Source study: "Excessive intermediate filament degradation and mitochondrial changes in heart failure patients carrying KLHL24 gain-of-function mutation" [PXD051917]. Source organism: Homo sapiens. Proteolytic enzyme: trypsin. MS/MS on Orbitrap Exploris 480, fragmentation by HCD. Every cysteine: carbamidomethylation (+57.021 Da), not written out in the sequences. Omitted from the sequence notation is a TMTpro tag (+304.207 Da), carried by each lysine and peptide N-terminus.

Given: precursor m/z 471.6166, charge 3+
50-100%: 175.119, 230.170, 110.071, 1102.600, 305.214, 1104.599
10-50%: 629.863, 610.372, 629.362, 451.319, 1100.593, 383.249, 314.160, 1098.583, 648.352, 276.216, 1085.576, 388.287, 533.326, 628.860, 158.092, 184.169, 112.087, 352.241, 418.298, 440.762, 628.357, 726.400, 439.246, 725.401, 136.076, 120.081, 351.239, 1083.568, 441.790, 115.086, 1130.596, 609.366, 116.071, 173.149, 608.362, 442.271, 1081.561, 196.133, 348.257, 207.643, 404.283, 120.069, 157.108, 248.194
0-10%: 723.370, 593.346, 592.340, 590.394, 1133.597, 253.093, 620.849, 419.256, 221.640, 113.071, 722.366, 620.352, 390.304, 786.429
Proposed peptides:
1) LDDASKR - 85%
Molecular formula: C48[13C]14H107N13[15N]4O19
Theoretical neutral mass: 1411.8280 Da
Share of listed intensity explained: 25%
Bonds covered: 4 of 6
Protein: Protein transport protein Sec31A (SEC31A, O94979)
Protein positions: 1143-1149
Organism: Homo sapiens
Order taken from the database: A4-K6
Peaks accounted for: 175.119 [y1]; 383.249 [y4++]; 440.762 [y5++]; 418.298 [b1]; 533.326 [b2]; 648.352 [b3]; 157.108 [y1-H2O]; 158.092 [y1-NH3]; 590.394 [y2-NH3]; 390.304 [a1]; 620.352 [a3]; 112.087 [Imm-R-NH3]; 305.214 [intact tag]